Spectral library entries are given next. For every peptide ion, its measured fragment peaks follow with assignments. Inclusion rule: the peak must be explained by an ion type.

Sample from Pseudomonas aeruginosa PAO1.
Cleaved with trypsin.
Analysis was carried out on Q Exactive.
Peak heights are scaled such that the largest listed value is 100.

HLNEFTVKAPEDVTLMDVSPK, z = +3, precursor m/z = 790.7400
199.107	11	int PE-28
223.155	48	a2
226.155	11	y2-18
227.102	16	int PE
244.165	58	y2
251.149	63	b2
331.196	26	y3
342.128	23	int PED
347.182	13	b3-18
430.265	26	y4
494.237	14	b4
511.774	21	b9-18^2
520.779	37	b9^2
545.290	15	y5
641.304	17	b5
665.828	29	y12^2
676.332	20	y6
724.340	19	b6-18
742.351	22	b6
823.406	32	b7-18
890.463	41	y8
969.509	11	b8
989.531	21	y9
1022.536	22	b9-18
1040.553	18	b9
1060.533	16	y19^2
1104.558	28	y10
1233.605	17	y11
1330.655	100	y12
1401.694	34	y13
How sure: 99%

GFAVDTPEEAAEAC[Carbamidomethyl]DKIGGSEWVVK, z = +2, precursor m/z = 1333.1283
205.096	27	b2
246.181	20	y2
276.133	77	b3
345.248	18	y3
347.207	13	a4
356.143	16	int PEE
375.203	14	b4
427.181	16	int PEEA
490.230	13	b5
531.327	28	y4
573.262	14	b6-18
591.276	37	b6
861.445	67	y8
974.535	26	y9
1037.990	73	y19^2
1102.627	30	y10
1146.026	19	y21^2
1324.132	21	parent-18^2
1324.618	53	parent-17^2
1377.677	29	y12
1448.715	48	y13
1577.763	31	y14
1648.795	46	y15
1719.836	40	y16
1804.785	19	b17
1805.797	23	b17 M+1
1848.876	20	y17
2074.983	100	y19
2291.043	22	y21
How sure: 99%